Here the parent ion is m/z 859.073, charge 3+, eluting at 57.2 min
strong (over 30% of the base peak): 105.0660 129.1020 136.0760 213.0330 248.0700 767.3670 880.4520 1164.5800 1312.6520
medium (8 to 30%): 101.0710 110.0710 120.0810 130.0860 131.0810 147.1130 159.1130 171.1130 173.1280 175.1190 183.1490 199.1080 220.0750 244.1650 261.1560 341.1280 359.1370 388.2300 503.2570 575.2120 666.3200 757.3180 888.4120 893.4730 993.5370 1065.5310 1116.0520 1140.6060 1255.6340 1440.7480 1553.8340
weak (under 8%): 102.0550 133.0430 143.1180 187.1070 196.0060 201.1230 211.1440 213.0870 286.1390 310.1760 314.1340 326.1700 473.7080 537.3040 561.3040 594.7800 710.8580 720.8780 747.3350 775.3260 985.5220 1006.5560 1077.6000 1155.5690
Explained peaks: 175.1190 is y1 +R | 388.2300 is y3 +VN | 503.2570 is y4 +D | 666.3200 is y5 +Y | 767.3670 is y6 +T | 880.4520 is y7 +I | 993.5370 is y8 +I | 1140.6060 is y9 +F | 1255.6340 is y10 +D | 1312.6520 is y11 +G | 1440.7480 is y12 +K | 720.8780 is y12²⁺ | 1553.8340 is y13 +L | 985.5220 is y17²⁺ | 1065.5310 is y18²⁺ +C[Carbamidomethyl] | 1116.0520 is y19²⁺ +T | 1164.5800 is y20²⁺ +P | 248.0700 is b2 +SC[Carbamidomethyl] | 1155.5690 is y20-H2O²⁺ | 220.0750 is a2 | 171.1130 is internal-PT-CO | 173.1280 is internal-SL-CO | 199.1080 is internal-PT | 201.1230 is internal-SL | 341.1280 is internal-C[Carbamidomethyl]PT-H2O | 359.1370 is internal-C[Carbamidomethyl]PT | 575.2120 is internal-PTC[Carbamidomethyl]TD | 120.0810 is imm. F | 133.0430 is imm. C(cam) | 136.0760 is imm. Y
Ranked matches: {"SC[Carbamidomethyl]PTC[Carbamidomethyl]TDSLLKGDFIITYDVNR": "confident"}
Modifications: carbamidomethylation on C2 and carbamidomethylation on C5
Molecular formula: C110H175N29O38S2
Intensity explained: 57%
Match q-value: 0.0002
Measured neutral mass: 2574.197 Da
Stretches of unproven order: S1-C2, T6-L9, V20-N21

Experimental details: Digestion: trypsin. MS instrument: Q Exactive HF-X.